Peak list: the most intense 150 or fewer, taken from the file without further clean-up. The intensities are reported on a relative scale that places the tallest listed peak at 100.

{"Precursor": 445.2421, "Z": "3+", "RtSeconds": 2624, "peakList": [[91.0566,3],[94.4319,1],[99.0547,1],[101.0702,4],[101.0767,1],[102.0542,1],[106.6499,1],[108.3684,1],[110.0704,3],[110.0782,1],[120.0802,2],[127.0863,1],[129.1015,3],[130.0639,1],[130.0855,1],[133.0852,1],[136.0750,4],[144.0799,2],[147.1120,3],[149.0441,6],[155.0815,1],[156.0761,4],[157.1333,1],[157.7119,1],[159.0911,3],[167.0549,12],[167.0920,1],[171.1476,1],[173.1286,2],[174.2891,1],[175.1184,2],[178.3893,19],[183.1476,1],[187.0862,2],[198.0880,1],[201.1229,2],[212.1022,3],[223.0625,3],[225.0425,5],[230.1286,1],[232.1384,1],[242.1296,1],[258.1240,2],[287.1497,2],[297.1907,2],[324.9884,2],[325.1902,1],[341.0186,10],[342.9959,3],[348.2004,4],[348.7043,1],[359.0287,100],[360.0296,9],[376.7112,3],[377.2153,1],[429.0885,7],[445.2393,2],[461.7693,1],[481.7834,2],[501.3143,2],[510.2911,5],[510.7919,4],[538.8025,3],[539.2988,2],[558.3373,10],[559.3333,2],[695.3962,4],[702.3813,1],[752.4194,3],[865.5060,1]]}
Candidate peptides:
- AWGPGLH(cam)GGIVGR (55%)
- (cam)-AWGPGLHGGIVGR (5%)
- anything else (40%)
Localization is not certain.
Precursor neutral mass: 1332.704 Da
Assigned peaks (best match):
- 110.0704: imm(H)
- 159.0911: imm(W)
- 175.1184: y(1)
- 230.1286: a(2)
- 232.1384: y(2)
- 258.1240: b(2)
- 287.1497: a(3)
- 376.7112: y(7)²⁺
- 377.2153: y(7)²⁺ 13C
- 445.2393: parent³⁺
- 461.7693: y(9)²⁺
- 501.3143: y(5)
- 510.2911: y(10)²⁺
- 510.7919: y(10)²⁺ 13C
- 538.8025: y(11)²⁺
- 558.3373: y(6)
- 752.4194: y(7)
- 865.5060: y(8)

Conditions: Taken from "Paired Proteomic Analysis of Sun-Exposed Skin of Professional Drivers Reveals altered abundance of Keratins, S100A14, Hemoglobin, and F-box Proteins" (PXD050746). The biological source of the sample is Homo sapiens. The protease used was trypsin. How were the spectra acquired? On Orbitrap Fusion Lumos, using HCD.